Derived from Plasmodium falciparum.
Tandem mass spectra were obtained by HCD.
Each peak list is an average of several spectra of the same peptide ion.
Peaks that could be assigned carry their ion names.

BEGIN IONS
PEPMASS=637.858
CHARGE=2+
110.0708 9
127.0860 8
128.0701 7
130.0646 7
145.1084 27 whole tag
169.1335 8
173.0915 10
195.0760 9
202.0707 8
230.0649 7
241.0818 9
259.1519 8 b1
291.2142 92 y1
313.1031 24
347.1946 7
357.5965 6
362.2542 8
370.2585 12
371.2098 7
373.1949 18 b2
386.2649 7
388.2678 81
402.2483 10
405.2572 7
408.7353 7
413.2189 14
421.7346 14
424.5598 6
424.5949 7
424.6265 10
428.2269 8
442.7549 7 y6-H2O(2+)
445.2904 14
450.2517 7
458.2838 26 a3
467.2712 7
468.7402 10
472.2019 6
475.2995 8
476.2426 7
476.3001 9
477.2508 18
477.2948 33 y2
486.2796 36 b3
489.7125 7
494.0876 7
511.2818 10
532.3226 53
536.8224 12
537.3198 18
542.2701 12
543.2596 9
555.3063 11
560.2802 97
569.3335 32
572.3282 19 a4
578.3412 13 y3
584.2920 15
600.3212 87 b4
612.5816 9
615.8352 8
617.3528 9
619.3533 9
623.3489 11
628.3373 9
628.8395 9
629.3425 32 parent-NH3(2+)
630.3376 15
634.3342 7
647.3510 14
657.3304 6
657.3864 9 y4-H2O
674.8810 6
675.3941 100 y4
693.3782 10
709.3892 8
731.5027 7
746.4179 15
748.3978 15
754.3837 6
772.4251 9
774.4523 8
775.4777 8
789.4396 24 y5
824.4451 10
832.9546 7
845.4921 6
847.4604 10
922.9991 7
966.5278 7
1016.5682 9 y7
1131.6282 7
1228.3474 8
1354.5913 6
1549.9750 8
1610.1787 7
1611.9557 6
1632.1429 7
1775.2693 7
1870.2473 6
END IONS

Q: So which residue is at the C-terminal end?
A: Residue: lysine (K).

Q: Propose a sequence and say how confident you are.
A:
- [+144.1021]-NNLNPTWK[+144.1021] (99%)